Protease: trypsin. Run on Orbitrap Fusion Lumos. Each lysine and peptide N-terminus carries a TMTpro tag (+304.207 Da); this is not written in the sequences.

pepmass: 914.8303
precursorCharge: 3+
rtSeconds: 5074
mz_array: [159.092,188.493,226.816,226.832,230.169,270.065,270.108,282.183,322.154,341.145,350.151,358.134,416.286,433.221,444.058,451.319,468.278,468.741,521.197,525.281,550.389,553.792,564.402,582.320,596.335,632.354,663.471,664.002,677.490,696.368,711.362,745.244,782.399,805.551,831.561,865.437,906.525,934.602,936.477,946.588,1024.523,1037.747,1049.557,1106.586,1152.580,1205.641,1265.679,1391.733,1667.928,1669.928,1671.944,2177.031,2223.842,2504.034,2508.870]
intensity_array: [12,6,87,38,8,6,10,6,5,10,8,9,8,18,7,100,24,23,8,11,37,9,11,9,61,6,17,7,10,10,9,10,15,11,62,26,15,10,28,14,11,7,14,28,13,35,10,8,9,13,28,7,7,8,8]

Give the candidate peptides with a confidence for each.
  YQPGDALGVWYQNDPALVK [99%]

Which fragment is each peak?
imm(W) 159.092
PGD internal 270.108
PAL internal 282.183
WY-CO internal 322.154
PGDA internal 341.145
WY internal 350.151
QND internal 358.134
y5²⁺ 416.286
y1 451.319
b1 468.278
YQND internal 521.197
y2 550.389
b2 596.335
y3 663.471
y5 831.561
b5 865.437
b6 936.477
y6 946.588
b7 1049.557
b8 1106.586
b9 1205.641
b10 1391.733
Looks chimeric with: YNEALEQLLK, 2+, precursor 915.04. Ions: y2 564.402, b2 582.320, y3 677.490, b3 711.362, b4 782.399, y4 805.551, b6 1024.523, b7 1152.580